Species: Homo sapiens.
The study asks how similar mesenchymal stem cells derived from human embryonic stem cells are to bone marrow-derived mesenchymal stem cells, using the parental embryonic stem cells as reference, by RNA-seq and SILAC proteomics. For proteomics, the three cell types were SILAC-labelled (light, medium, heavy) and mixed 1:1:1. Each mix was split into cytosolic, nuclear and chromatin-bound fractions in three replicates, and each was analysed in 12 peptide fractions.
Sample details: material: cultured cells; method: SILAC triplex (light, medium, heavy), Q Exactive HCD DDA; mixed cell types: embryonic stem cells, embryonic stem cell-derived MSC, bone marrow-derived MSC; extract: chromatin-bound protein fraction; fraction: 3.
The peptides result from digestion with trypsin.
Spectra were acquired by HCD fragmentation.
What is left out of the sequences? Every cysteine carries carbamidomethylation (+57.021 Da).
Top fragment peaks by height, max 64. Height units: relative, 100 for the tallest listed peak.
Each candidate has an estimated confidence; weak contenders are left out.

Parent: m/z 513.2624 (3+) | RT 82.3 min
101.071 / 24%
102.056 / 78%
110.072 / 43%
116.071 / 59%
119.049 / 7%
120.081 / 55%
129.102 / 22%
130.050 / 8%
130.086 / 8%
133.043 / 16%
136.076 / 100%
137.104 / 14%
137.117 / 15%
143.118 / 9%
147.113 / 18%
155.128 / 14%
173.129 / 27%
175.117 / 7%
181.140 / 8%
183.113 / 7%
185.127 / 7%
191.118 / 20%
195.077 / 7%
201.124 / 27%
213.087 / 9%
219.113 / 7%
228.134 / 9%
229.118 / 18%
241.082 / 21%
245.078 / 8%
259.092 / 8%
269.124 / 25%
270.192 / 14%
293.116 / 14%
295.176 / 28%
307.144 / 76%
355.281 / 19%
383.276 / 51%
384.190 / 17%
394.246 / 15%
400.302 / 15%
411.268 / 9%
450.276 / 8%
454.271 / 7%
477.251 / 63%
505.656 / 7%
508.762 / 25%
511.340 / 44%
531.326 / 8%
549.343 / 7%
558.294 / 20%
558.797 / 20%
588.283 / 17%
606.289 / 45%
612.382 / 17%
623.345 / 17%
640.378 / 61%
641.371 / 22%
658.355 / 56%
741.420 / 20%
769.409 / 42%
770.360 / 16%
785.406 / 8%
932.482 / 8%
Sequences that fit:
#1 RLIQEEYEGICK | 99%
Modifications: only the fixed ones | Chemical formula: C66H108N18O22S | Calculated monoisotopic mass: 1536.7606 Da | Cleavages seen: 8 of 11 | Source protein: Phospholipid-transporting ATPase IH (ATP11A, P98196) | Protein positions: 615-626 | Residues whose order the peaks leave open: R1-L2, E6-Y7, G9-I10
Assigned peaks: 147.11 (y1), 307.14 (y2), 477.25 (y4), 606.29 (y5), 270.19 (b2), 383.28 (b3), 511.34 (b4), 640.38 (b5), 932.48 (b7), 129.10 (y1-H2O), 130.09 (y1-NH3), 588.28 (y5-H2O), 623.35 (b5-NH3), 355.28 (a3), 612.38 (a5), 101.07 (imm. Q), 102.06 (imm. E), 133.04 (imm. C(cam)), 136.08 (imm. Y)